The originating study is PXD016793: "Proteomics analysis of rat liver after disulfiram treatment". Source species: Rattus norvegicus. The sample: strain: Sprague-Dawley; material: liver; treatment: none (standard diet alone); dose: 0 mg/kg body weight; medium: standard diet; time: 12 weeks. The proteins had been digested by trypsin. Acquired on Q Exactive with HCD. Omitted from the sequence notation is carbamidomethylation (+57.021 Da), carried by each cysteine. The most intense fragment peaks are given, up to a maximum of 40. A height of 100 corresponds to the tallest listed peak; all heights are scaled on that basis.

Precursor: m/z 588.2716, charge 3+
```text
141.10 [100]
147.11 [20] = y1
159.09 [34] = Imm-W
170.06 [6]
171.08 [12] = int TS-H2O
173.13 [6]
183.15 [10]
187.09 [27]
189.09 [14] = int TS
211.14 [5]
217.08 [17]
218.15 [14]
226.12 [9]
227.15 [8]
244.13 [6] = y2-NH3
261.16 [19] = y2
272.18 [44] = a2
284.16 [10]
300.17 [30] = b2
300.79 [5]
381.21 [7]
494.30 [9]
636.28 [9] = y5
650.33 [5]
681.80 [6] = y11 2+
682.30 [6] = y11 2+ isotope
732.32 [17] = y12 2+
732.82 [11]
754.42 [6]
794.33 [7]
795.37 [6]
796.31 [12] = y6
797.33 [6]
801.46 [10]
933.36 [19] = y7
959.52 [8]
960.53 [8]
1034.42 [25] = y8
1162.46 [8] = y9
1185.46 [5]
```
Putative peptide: LWTSLQTHCCSQNK (0.98)
Calculated monoisotopic mass: 1761.7927 Da
Error: +0.2 ppm
Intensity explained: 48%
Bonds covered: 9 of 13
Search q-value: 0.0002
Observed mass: 1761.793 Da